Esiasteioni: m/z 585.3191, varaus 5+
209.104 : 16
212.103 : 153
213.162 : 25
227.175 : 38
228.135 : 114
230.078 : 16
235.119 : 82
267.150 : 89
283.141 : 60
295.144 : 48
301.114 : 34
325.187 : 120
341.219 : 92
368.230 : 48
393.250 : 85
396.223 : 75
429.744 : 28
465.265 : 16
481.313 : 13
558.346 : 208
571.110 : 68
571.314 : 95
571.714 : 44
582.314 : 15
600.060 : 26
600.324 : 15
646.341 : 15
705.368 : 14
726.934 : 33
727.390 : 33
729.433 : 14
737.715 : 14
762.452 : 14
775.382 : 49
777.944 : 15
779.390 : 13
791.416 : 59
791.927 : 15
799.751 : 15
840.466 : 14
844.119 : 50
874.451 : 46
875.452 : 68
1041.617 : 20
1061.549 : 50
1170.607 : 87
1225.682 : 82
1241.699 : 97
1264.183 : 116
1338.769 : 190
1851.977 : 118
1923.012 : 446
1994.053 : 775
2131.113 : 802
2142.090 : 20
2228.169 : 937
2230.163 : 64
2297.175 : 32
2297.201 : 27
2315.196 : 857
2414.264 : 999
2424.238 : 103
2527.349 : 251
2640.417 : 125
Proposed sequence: APNLIVSPHAAGGRPQDAEALIADNLRR (probable)
Modified residues: none
Elemental formula: C125H208N42O39
Error: +0.3 ppm
Bonds covered: 14 of 27
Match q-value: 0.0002
Taxon: Verticillium dahliae
Observed mass: 2921.559 Da
Stretches of unproven order: P2-N3, G12-R14, P15-D17, A18-E19, A20-D24, N25-R28
Ion assignments:
209.104 : 16 = int HA
212.103 : 153 = int PN
213.162 : 25 = int IV
227.175 : 38 = int LI
228.135 : 114 = int NL
230.078 : 16 = int DN
235.119 : 82 = int PH
267.150 : 89 = unassigned
283.141 : 60 = b3
295.144 : 48 = unassigned
301.114 : 34 = int ADN
325.187 : 120 = int PNL
341.219 : 92 = int NLI
368.230 : 48 = a4
393.250 : 85 = unassigned
396.223 : 75 = b4
429.744 : 28 = unassigned
465.265 : 16 = b9²⁺
481.313 : 13 = unassigned
558.346 : 208 = y4
571.110 : 68 = y27⁵⁺
571.314 : 95 = y27⁵⁺ 13C
571.714 : 44 = unassigned
582.314 : 15 = unassigned
600.060 : 26 = unassigned
600.324 : 15 = unassigned
646.341 : 15 = unassigned
705.368 : 14 = unassigned
726.934 : 33 = unassigned
727.390 : 33 = y6-NH3
729.433 : 14 = unassigned
737.715 : 14 = unassigned
762.452 : 14 = unassigned
775.382 : 49 = unassigned
777.944 : 15 = unassigned
779.390 : 13 = unassigned
791.416 : 59 = y14²⁺
791.927 : 15 = unassigned
799.751 : 15 = unassigned
840.466 : 14 = y7-NH3
844.119 : 50 = unassigned
874.451 : 46 = unassigned
875.452 : 68 = unassigned
1041.617 : 20 = y9
1061.549 : 50 = unassigned
1170.607 : 87 = unassigned
1225.682 : 82 = unassigned
1241.699 : 97 = y11
1264.183 : 116 = y24²⁺
1338.769 : 190 = unassigned
1851.977 : 118 = y17
1923.012 : 446 = y18
1994.053 : 775 = y19
2131.113 : 802 = y20
2142.090 : 20 = unassigned
2228.169 : 937 = y21
2230.163 : 64 = unassigned
2297.175 : 32 = y22-H2O
2297.201 : 27 = unassigned
2315.196 : 857 = y22
2414.264 : 999 = y23
2424.238 : 103 = unassigned
2527.349 : 251 = y24
2640.417 : 125 = y25

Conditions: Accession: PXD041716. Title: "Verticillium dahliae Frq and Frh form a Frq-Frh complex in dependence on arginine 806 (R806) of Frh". Species sampled: Verticillium dahliae JR2. Recorded for this sample: strain: JR2; material: mycelium; medium: simulated xylem medium; time: 2 days; extract: GFP pull-down eluate. The protease here was trypsin. Acquisition instrument: Q Exactive HF. Processing: isotope clusters collapsed and converted to charge 1; other peaks left as measured.